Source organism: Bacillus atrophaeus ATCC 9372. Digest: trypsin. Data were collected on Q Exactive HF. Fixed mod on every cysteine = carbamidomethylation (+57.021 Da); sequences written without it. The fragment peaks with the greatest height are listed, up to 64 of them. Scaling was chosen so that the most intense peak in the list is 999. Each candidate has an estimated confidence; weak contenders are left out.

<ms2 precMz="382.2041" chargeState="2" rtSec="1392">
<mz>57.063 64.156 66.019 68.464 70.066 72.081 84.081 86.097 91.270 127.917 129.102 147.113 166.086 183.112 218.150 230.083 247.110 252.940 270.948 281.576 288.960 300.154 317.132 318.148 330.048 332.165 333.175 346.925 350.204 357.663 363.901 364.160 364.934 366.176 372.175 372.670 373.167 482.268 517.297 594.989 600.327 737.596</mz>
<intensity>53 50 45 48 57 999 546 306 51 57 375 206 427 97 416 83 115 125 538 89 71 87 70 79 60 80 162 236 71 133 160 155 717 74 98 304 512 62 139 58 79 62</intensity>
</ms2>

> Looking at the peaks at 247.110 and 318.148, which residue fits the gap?
The interval measures 71.038 and matches alanine (A), residue mass 71.037.

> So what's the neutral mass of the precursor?
762.394 Da, which is the difference m/z − 1.00728 multiplied by 2.

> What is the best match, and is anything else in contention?
VM(+15.99)ALDAK
Match confidence: 0.99

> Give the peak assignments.
72.08 = imm V, 84.08 = imm K-NH3, 86.10 = imm L/I, 129.10 = y1-H2O, 147.11 = y1, 183.11 = b2-CH4SO, 218.15 = y2, 247.11 = b2, 300.15 = int ALD, 318.15 = b3, 332.17 = int M(+15.99)AL, 333.18 = y3, 350.20 = precursor-CH4SO^2, 517.30 = y5

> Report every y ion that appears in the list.
y1, y2, y3 and y5.

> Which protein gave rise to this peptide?
Succinate--CoA ligase [ADP-forming] subunit beta (sucC, A0ABN3Z9V8), residues 209 to 215.